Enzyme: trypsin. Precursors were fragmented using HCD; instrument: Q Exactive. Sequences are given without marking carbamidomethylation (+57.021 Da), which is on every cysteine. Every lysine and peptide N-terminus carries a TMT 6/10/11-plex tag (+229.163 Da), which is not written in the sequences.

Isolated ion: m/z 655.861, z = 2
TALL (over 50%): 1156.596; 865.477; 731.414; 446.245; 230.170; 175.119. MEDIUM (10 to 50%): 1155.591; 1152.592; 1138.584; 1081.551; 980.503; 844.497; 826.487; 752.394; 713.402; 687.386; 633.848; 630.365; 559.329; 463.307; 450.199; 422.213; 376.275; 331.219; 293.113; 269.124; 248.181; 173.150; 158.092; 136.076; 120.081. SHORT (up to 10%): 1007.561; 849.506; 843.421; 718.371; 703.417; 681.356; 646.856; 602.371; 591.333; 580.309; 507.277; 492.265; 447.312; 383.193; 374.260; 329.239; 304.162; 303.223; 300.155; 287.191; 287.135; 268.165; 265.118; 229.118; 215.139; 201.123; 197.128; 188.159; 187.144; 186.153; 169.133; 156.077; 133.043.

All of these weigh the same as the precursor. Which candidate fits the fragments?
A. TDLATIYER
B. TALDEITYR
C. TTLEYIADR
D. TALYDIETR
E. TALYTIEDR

A = TDLATIYER.

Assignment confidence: very strong
Matched peaks:
mz,ion
230.170,tag ion
175.119,y1
446.245,b2
731.414,b5
865.477,y7
136.076,Imm-Y
630.365,b4
713.402,b5-H2O
559.329,b3
844.497,b6
826.487,b6-H2O
450.199,y3-NH3
158.092,y1-NH3
980.503,y8
331.219,b1
752.394,y6
293.113,internal YE
229.118,internal DL
1007.561,b7
201.123,internal DL-CO
303.223,a1
265.118,internal YE-CO
287.135,y2-NH3
703.417,a5
646.856,precursor-H2O^2
602.371,a4
187.144,internal TI-CO
300.155,internal DLA
197.128,internal TI-H2O
304.162,y2
580.309,y4
681.356,y5
215.139,internal TI